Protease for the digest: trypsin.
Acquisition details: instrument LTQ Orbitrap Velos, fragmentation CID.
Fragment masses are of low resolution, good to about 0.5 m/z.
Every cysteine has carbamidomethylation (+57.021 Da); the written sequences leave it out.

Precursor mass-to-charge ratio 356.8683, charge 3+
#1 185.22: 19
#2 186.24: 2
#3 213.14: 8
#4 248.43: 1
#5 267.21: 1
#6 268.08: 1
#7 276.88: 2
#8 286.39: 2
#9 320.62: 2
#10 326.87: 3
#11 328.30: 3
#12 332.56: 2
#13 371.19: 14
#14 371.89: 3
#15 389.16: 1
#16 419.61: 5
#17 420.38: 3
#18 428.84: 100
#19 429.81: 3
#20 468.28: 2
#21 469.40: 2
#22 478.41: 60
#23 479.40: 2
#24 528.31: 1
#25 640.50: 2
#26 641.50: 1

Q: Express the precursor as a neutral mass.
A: 1067.583 Da [(m/z − 1.00728) × 3].

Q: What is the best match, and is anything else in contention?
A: LVDTGDK[Label:13C(6)15N(2)]FR[Label:13C(6)15N(4)]
Estimated confidence: 0.99
Also possible: -

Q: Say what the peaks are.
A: y1+ (185.22), b2+ (213.14), b3+ (328.30), y6++ (371.19), y7++ (428.84), y8++ (478.41)

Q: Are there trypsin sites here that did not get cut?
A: No, none.